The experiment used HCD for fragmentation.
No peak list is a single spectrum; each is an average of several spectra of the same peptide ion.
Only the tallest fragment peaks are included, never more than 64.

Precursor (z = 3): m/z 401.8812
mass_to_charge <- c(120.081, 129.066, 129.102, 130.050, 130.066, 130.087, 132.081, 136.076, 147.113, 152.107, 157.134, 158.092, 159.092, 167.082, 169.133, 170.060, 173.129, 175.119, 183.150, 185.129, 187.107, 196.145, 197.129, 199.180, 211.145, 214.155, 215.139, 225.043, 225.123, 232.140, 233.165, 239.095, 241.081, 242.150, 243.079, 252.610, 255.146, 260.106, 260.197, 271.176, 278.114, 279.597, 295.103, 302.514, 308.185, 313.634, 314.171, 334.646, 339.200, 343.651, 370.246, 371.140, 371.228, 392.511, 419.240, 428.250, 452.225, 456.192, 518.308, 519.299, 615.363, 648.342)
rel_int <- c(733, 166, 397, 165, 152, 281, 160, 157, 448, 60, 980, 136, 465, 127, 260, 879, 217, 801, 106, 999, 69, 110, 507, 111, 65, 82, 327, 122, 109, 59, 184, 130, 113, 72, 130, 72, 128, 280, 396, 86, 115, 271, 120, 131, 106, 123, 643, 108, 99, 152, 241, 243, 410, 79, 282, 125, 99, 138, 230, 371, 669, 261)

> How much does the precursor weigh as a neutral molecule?
1202.622 Da, obtained as 3 × (m/z − 1.00728).

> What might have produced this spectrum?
{"ALEIEEMQLK": 0.99}

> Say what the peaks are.
y1 at 147.113, y2 at 260.197, y4 at 519.299, y5 at 648.342, b2 at 185.129, b3 at 314.171, y1-H2O at 129.102, y1-NH3 at 130.087, y3-H2O at 370.246, y3-NH3 at 371.228, a2 at 157.134

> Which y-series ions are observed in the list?
y1, y2, y4 and y5.

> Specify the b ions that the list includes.
b2 and b3.